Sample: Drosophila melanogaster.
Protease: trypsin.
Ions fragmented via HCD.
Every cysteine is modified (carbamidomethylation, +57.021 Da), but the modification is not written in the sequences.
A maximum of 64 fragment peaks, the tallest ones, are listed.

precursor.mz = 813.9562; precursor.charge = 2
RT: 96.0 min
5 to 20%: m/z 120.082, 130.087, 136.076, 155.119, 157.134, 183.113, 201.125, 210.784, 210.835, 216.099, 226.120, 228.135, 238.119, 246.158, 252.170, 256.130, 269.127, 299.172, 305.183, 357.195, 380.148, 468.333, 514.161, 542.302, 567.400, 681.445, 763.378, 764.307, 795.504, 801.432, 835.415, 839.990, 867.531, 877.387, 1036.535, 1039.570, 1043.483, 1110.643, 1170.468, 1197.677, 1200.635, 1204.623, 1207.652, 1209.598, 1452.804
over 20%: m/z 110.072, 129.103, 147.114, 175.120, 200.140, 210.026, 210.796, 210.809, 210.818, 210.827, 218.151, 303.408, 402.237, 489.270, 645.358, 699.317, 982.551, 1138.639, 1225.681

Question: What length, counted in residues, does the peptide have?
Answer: Length: 15 residues.

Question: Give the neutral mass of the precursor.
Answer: 1625.898 Da; that is (m/z − 1.00728) times 2.

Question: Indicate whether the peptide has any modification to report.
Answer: None.

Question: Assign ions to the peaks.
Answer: {"147.114": "y_1", "218.151": "y_2", "305.183": "y_3", "402.237": "y_4", "489.270": "y_5", "645.358": "y_7", "468.333": "b_4", "567.400": "b_5", "681.445": "b_6", "867.531": "b_7", "982.551": "b_8", "1039.570": "b_9", "1138.639": "b_10", "1225.681": "b_11", "129.103": "y_1-H2O", "130.087": "y_1-NH3", "200.140": "y_2-H2O", "201.125": "y_2-NH3", "1043.483": "y_10-NH3", "1452.804": "y_14-H2O", "1207.652": "b_11-H2O", "1110.643": "a_10", "1197.677": "a_11", "238.119": "internal PSA-H2O", "256.130": "internal PSA"}

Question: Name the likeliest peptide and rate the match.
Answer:
* RVVIVNWDGVSPSAK (prob. 99%)